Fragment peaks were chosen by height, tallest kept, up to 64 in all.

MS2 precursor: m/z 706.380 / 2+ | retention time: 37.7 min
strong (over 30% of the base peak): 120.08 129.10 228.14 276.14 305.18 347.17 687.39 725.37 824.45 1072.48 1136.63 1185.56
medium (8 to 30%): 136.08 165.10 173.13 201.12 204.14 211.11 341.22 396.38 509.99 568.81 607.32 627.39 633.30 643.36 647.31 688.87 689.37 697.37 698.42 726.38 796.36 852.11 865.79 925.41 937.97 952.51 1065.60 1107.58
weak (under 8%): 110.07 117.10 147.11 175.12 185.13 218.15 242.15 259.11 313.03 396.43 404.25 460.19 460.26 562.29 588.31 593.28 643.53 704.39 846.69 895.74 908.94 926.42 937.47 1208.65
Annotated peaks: 147.11 = y1, 204.14 = y2, 305.18 = y3, 404.25 = y4, 687.39 = y6, 824.45 = y7, 952.51 = y8, 1065.60 = y9, 1136.63 = y10, 568.81 = y10++, 276.14 = b2, 347.17 = b3, 460.26 = b4, 588.31 = b5, 725.37 = b6, 1107.58 = b9, 1208.65 = b10, 129.10 = y1-H2O, 259.11 = b2-NH3, 697.37 = p-H2O++, 173.13 = internal-VT-CO, 185.13 = internal-AL, 201.12 = internal-VT, 242.15 = internal-LQ, 110.07 = imm. H, 120.08 = imm. F
Best match: FQALQHPWVTGK, 0.99
PTMs: none | Explained intensity: 49% | Protein: Calcium/calmodulin-dependent protein kinase type IV (CAMK4, Q16566) | Residues: 292-303 | Order taken from the database: F1-Q2, P7-W8

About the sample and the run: The sample was obtained from Homo sapiens. The peptide ions were fragmented by HCD.